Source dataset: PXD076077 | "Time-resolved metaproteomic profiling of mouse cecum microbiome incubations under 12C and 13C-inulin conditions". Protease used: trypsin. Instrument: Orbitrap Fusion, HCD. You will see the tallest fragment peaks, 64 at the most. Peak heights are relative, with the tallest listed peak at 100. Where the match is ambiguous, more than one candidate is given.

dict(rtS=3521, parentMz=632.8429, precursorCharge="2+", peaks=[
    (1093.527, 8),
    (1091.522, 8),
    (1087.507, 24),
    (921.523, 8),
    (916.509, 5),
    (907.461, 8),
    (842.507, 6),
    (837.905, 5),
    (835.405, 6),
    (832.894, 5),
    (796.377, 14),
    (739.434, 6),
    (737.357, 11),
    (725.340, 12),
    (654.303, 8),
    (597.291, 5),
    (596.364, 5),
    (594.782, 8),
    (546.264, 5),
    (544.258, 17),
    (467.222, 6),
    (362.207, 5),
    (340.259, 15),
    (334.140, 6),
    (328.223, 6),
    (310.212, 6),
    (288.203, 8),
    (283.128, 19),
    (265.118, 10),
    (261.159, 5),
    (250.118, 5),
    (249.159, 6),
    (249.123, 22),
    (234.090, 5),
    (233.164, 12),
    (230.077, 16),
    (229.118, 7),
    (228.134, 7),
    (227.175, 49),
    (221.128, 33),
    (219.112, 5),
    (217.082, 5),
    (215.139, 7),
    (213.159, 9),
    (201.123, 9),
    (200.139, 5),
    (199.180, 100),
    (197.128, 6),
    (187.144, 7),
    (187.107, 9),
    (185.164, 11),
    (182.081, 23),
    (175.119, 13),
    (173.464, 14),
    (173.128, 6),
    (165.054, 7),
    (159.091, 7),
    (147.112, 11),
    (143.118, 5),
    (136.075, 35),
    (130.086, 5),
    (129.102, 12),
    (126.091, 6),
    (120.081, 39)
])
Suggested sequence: IILVGDGAVGSTY [firm]
Mods: none
Precursor error: +0.1 ppm
Intensity explained: 38%
Bond coverage: 7 of 12
Observed mass: 1263.671 Da
Cleavage: one end was not made by the enzyme
What each peak is: y1 182.081; y2 283.128; y6 597.291; y7 654.303; b2 227.175; b3 340.259; b8 739.434; y2-H2O 265.118; a2 199.180; int. GAV 228.134; int. GDG 230.077; Y immonium 136.075